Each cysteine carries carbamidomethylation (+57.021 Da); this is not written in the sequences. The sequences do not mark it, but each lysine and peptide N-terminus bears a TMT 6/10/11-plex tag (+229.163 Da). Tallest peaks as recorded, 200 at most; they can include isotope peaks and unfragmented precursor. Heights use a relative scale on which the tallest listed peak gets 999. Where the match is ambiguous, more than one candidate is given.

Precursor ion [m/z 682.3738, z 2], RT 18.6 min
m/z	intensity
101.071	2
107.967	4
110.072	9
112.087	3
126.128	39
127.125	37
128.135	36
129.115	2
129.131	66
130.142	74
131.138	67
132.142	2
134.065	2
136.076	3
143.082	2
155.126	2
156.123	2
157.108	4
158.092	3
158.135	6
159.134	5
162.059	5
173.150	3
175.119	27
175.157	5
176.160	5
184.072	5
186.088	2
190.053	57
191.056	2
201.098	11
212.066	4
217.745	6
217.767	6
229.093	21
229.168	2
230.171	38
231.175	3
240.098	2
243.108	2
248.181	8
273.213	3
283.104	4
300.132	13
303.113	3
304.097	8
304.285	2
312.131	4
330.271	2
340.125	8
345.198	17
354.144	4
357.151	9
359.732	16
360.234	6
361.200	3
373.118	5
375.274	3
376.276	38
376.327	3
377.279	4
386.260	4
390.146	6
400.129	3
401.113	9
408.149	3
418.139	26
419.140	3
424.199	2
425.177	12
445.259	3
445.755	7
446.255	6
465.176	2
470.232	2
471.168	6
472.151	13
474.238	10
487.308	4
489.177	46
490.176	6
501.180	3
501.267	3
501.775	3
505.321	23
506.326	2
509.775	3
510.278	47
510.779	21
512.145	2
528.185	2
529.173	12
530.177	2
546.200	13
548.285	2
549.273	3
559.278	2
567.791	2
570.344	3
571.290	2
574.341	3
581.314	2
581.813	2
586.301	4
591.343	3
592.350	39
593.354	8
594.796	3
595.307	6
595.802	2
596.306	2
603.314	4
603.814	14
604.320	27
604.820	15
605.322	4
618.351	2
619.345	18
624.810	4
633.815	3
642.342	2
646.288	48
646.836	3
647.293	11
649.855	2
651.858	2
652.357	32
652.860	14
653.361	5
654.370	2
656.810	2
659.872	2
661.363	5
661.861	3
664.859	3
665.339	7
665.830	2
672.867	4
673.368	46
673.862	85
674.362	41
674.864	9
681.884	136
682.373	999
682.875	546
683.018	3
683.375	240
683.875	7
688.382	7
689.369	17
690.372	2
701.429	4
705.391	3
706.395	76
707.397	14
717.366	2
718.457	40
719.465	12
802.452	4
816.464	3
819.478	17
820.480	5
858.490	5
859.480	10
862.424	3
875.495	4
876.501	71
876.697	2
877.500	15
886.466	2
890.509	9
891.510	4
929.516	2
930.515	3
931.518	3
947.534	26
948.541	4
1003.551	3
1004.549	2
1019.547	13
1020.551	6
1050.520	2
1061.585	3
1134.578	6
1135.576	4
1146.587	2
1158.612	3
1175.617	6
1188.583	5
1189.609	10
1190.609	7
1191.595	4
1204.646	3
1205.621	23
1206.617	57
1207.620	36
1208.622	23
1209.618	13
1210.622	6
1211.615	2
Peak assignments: p++ (682.373) | p++ isotope (682.875) | p++ 2nd isotope (683.375) | p-NH3++ (673.862) | tag reporter (130.142) | tag reporter (131.138) | tag reporter (129.131) | b(4) (646.288) | y(6)++ (510.278) | p-H2O++ (673.368) | p-NH3++ isotope (674.362) | y(3) (718.457) | tag reporter (126.128) | cleaved tag (230.171) | tag reporter (127.125) | tag reporter (128.135) | y(1) (175.119) | y(6)++ isotope (510.779) | b(1) (345.198) | y(6) (1019.547) | y(3) isotope (719.465) | b(4) isotope (647.293) | b(6) (1189.609) | b(2) (474.238) | y(5) (890.509) | p-NH3++ 2nd isotope (674.864) | y(5)++ (445.755) | p++ 3rd isotope (683.875) | b(6) isotope (1190.609) | y(5)++ isotope (446.255) | b(6)++ (595.307) | y(6) isotope (1020.551) | y(3)-NH3 (701.429) | y(5) isotope (891.510) | b(6)-H2O++ (586.301) | y(1)-H2O (157.108) | b(5) (1003.551) | imm. R-NH3 (112.087) | y(6)-H2O++ (501.267) | y(2) (361.200) | y(1)-NH3 (158.092) | y(4)-NH3 (816.464) | cleaved tag isotope (231.175) | imm. R (129.115) | tag reporter isotope (132.142) | b(5) isotope (1004.549)
Sequences that fit:
#1 DEGDKWR (prob. 0.80)
Precursor neutral mass: 1362.733 Da

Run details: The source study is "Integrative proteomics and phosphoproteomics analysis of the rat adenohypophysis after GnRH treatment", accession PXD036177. Species of origin: Rattus norvegicus. Sample details: material: adenohypophysis; multiplexed conditions: negative control and GnRH (gonadorelin) treated. Digest: trypsin. Instrument: Q Exactive HF; fragmentation: HCD.